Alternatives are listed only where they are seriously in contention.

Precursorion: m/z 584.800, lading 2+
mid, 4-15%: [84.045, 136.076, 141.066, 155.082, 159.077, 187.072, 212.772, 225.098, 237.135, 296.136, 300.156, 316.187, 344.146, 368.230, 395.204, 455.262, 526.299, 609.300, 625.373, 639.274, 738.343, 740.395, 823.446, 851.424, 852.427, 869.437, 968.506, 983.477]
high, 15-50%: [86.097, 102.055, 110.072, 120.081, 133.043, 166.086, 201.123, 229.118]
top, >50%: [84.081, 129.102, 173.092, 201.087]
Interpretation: AEVEDVASHVL [high, 99%]
PTMs: none
Calculated monoisotopic mass: 1167.5772 Da
Cleavages seen: 7 of 10
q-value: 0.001
Taxon: Homo sapiens
Neutral mass: 1167.585 Da
Peak labels:
368.230: y3
455.262: y4
526.299: y5
625.373: y6
740.395: y7
869.437: y8
968.506: y9
201.087: b2
300.156: b3
851.424: y8-H2O
173.092: a2
141.066: internal AS-H2O
159.077: internal AS
201.123: internal EV-CO
225.098: internal SH
229.118: internal EV
237.135: internal HV
296.136: internal ASH
344.146: internal VED
395.204: internal VASH
84.045: E-H2O immonium
86.097: L/I immonium
102.055: E immonium
110.072: H immonium

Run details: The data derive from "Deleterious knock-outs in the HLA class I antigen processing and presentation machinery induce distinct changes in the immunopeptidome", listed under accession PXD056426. Sampled organism(s): Homo sapiens. The peptides were not produced by a protease digestion step. MS/MS on Q Exactive HF, fragmentation by HCD.